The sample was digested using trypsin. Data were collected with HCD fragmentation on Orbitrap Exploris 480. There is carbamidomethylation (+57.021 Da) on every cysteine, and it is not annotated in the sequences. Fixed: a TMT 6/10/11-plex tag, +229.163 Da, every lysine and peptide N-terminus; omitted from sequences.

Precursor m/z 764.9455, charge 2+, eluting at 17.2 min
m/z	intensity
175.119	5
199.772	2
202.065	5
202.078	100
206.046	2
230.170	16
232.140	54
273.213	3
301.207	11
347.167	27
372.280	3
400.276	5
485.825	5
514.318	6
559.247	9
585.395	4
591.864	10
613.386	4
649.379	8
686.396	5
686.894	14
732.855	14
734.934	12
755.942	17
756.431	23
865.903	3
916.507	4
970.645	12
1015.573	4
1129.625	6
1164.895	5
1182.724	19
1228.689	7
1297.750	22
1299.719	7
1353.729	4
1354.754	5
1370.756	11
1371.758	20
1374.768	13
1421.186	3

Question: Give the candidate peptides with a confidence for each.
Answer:
1. AVNVKPDN[Deamidated]GR [very strong]

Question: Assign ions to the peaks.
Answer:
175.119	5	y(1)
199.772	2	none
202.065	5	none
202.078	100	none
206.046	2	none
230.170	16	tag ion
232.140	54	y(2)
273.213	3	a(1)
301.207	11	b(1)
347.167	27	y(3)
372.280	3	a(2)
400.276	5	b(2)
485.825	5	b(5)^2
514.318	6	b(3)
559.247	9	y(5)
585.395	4	a(4)
591.864	10	b(7)^2
613.386	4	b(4)
649.379	8	b(8)^2
686.396	5	none
686.894	14	none
732.855	14	none
734.934	12	none
755.942	17	precursor-18^2
756.431	23	precursor-17^2
865.903	3	none
916.507	4	y(6)
970.645	12	b(5)
1015.573	4	y(7)
1129.625	6	y(8)
1164.895	5	none
1182.724	19	b(7)
1228.689	7	y(9)
1297.750	22	b(8)
1299.719	7	none
1353.729	4	none
1354.754	5	none
1370.756	11	none
1371.758	20	none
1374.768	13	none
1421.186	3	none